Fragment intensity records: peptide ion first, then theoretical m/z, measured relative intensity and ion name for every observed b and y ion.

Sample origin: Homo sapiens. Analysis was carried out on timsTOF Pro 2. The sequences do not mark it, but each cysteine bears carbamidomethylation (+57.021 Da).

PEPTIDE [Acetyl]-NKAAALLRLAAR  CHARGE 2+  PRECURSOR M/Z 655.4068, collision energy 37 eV
285.1557 999 b2
356.1928 94 b3
427.2299 537 b4
430.2773 104 y4
498.2671 594 b5
812.5465 801 y7
883.5836 189 y8
954.6207 396 y9
1025.6578 94 y10

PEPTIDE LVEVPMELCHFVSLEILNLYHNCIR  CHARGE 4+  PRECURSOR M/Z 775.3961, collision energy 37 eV
288.2030 384 y2
342.2024 999 b3
431.7031 213 y6 2+
441.2708 495 b4
448.2337 205 y3
488.2451 914 y7 2+
545.2665 555 y8 2+
562.2766 444 y4
601.8086 871 y9 2+
658.3506 324 y10 2+
699.3355 324 y5
862.3988 367 y6
872.4642 179 y14 2+
945.9984 393 y15 2+
975.4829 85 y7
1005.5256 94 b17 2+
1089.5259 341 y8
1202.6099 85 y9
1215.6064 85 y19 2+
1315.6940 230 y10
1329.6531 85 y21 2+
1443.7086 171 y23 2+
1444.7366 196 y11

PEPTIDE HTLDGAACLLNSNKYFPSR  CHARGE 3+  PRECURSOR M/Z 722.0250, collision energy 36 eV
239.1139 630 b2
333.6639 201 b7 2+
352.1979 856 b3
359.2037 302 y3
413.6793 579 b8 2+
456.2403 227 y7 2+
467.2249 92 b4
499.7563 395 y8 2+
506.2722 730 y4
524.2463 92 b5
526.7633 630 b10 2+
556.7778 285 y9 2+
595.2834 92 b6
613.3198 386 y10 2+
627.3008 445 b12 2+
666.3206 722 b7
669.3355 495 y5
669.8619 428 y11 2+
749.8772 235 y12 2+
785.3958 386 y13 2+
797.4304 269 y6
820.9143 193 y14 2+
826.3512 126 b8
849.4250 546 y15 2+
906.9385 999 y16 2+
911.4734 168 y7
939.4353 126 b9
963.4805 327 y17 2+
995.4780 201 b18 2+
998.5054 109 y8
1014.0044 118 y18 2+
1052.5193 252 b10
1112.5483 428 y9
1166.5623 92 b11
1225.6324 176 y10
1338.7164 378 y11
1498.7471 462 y12

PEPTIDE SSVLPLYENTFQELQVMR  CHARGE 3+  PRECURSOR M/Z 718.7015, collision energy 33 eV
405.2278 436 y3
533.2864 654 y4
597.3607 436 b6
775.4131 581 y6
903.4717 454 y7
1050.5400 999 y8
1104.5571 400 b10
1265.6307 454 y10
1394.6732 454 y11

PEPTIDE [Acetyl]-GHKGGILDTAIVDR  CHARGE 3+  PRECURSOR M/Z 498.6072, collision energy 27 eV
290.1459 999 y2
365.1932 716 b3
389.2143 594 y3
422.2146 528 b4
502.2984 490 y4
592.3202 481 b6
992.5160 528 b10

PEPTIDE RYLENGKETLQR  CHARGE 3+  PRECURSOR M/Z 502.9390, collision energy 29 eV
303.1775 999 y2
320.1717 247 b2
387.7271 293 y6 2+
416.2616 412 y3
433.2558 935 b3
495.7538 623 b8 2+
517.3093 926 y4
537.7805 504 y9 2+
546.2776 229 b9 2+
562.2984 724 b4
646.3519 348 y5
666.8489 403 b11 2+
676.3413 541 b5
733.3628 367 b6
774.4468 422 y6
831.4683 467 y7

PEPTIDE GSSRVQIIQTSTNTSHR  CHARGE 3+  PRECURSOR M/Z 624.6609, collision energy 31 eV
308.1641 124 b6 2+
364.7061 360 b7 2+
572.7889 440 y10 2+
615.3209 999 b6
629.3309 247 y11 2+
629.8411 279 b12 2+
728.4050 59 b7
1144.5706 59 y10

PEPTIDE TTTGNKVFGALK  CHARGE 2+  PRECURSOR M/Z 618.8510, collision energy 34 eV
203.1026 120 b2
260.1969 224 y2
331.2340 187 y3
388.2554 320 y4
475.2147 93 b5
535.3239 999 y5
603.3097 182 b6
634.3923 759 y6
702.3781 262 b7
762.4872 187 y7
849.4465 32 b8
876.5302 299 y8
906.4680 53 b9
933.5516 537 y9
977.5051 99 b10
1034.5994 577 y10
1090.5891 27 b11
1135.6470 88 y11

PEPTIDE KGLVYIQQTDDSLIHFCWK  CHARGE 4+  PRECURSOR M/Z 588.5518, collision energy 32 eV
333.1921 802 y2
398.2762 524 b4
493.2228 475 y3
545.7787 835 y8 2+
561.3395 999 b5
640.2912 377 y4
660.8057 393 y10 2+
674.4236 164 b6
711.3295 508 y11 2+
777.3501 835 y5
890.4341 982 y6
1090.5503 344 y8

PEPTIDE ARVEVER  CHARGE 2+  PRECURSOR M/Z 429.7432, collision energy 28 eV
228.1455 107 b2
304.1616 122 y2
327.2139 139 b3
403.2299 555 y3
456.2565 999 b4
532.2725 593 y4
555.3250 460 b5
631.3409 839 y5
684.3675 263 b6

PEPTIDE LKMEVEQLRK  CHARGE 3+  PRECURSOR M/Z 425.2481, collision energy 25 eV
242.1863 165 b2
303.2139 496 y2
337.2032 338 y5 2+
373.2268 303 b3
386.7374 407 y6 2+
416.2980 83 y3
451.2587 751 y7 2+
502.2694 69 b4
516.7789 641 y8 2+
544.3566 689 y4
564.3157 138 b9 2+
580.8264 338 y9 2+
601.3378 138 b5
673.3992 737 y5
730.3804 138 b6
772.4676 999 y6
901.5101 172 y7
1032.5507 317 y8

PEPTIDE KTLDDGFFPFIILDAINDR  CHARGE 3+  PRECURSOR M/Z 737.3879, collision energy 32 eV
404.1888 98 y3
511.2531 411 b9 2+
517.2729 460 y4
573.2878 118 b5
584.7873 656 b10 2+
588.3100 852 y5
595.3324 255 y10 2+
630.3093 313 b6
641.3293 323 b11 2+
643.8588 764 y11 2+
697.8714 431 b12 2+
703.3369 607 y6
717.3930 411 y12 2+
777.3777 98 b7
816.4210 245 y7
876.9514 999 y15 2+
924.4462 294 b8
929.5051 578 y8
1021.4989 196 b9
1042.5891 108 y9
1168.5674 225 b10
1281.6514 696 b11
1394.7355 656 b12

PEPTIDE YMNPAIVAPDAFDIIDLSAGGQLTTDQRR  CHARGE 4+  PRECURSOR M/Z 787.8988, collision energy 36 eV
230.1430 533 y3 2+
295.1111 423 b2
459.2787 85 y3
506.2068 262 b4
566.2969 457 y10 2+
577.2439 423 b5
601.8154 288 y11 2+
645.3315 466 y12 2+
675.3533 313 y5
690.3279 195 b6
701.8735 288 y13 2+
759.3870 999 y14 2+
815.9290 415 y15 2+
872.4710 406 y16 2+
929.9845 415 y17 2+
1003.5187 372 y18 2+
1096.5508 203 y20 2+
1145.0771 347 y21 2+
1230.1299 372 y23 2+
1487.7344 212 b28 2+

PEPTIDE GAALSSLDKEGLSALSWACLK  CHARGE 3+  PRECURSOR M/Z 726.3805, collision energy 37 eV
313.1870 513 b4
382.6916 846 y6 2+
400.2191 319 b5
420.2275 166 y3
486.7535 611 b10 2+
487.2511 500 b6
491.2646 375 y4
515.2642 999 b11 2+
615.3223 389 b13 2+
677.3439 736 y5
731.8898 416 y13 2+
764.3760 513 y6
789.4033 680 y14 2+
843.4570 236 b9
845.9453 166 y15 2+
877.4600 819 y7
932.9773 624 y17 2+
948.4971 708 y8
972.4996 680 b10
1029.5211 638 b11
1035.5292 153 y9
1205.6348 347 y11
1229.6372 166 b13
1334.6772 652 y12